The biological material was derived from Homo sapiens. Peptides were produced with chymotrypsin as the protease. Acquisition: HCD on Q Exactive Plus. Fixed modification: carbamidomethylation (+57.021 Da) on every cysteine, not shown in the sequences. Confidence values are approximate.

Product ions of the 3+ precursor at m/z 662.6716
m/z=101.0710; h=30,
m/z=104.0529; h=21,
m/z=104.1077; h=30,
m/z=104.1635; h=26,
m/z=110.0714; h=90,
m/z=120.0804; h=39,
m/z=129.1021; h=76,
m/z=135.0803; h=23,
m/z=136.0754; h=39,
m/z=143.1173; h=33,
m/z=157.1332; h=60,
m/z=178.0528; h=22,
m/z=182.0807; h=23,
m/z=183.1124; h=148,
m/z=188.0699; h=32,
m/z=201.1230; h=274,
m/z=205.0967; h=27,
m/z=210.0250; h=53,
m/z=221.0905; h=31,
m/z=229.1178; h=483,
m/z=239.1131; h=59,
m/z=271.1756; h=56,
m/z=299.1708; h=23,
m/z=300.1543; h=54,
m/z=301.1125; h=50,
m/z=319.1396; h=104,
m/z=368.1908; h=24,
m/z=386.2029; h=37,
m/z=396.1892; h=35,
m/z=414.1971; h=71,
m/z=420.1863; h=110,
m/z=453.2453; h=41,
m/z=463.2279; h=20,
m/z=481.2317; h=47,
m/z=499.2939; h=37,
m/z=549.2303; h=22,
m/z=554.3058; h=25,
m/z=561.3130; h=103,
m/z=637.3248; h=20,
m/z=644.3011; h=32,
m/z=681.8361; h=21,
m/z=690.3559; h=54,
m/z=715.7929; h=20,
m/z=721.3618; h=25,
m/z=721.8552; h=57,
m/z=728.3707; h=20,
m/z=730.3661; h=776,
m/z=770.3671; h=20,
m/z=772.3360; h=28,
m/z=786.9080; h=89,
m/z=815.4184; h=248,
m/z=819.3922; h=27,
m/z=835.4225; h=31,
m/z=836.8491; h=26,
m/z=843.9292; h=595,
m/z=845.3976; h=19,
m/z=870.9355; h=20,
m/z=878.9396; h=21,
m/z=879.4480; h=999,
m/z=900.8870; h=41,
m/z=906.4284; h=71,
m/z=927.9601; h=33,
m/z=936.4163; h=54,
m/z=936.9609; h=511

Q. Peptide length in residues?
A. Residues: 18.

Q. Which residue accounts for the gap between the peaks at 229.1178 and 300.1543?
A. Taking the difference yields 71.0365, in agreement with alanine (A), residue mass 71.0371.

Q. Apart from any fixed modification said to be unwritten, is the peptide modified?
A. No.

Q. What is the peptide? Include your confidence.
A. LDAGGIPRTAQSEETRVW - confident, 99%

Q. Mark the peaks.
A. 205.0967 y1, 561.3130 y4, 690.3559 y5, 819.3922 y6, 906.4284 y7, 681.8361 y11^2, 730.3661 y12^2, 786.9080 y13^2, 815.4184 y14^2, 843.9292 y15^2, 879.4480 y16^2, 936.9609 y17^2, 229.1178 b2, 300.1543 b3, 414.1971 b5, 721.3618 y12-18^2, 721.8552 y12-17^2, 835.4225 y15-17^2, 870.9355 y16-17^2, 927.9601 y17-18^2, 396.1892 b5-18, 201.1230 a2, 386.2029 a5, 299.1708 int(AGGI), 301.1125 int(DAGG), 554.3058 int(PRTAQ), 101.0710 imm(Q)

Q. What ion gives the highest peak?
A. m/z 879.4480, ion y16^2, the last 16 residues (AGGIPRTAQSEETRVW), charge 2+.

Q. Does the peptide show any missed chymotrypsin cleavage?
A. No cut occurred after L1, so the count is 1.

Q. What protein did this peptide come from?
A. Calcium/calmodulin-dependent protein kinase type II subunit alpha (CAMK2A, Q9UQM7), residues 438 to 455.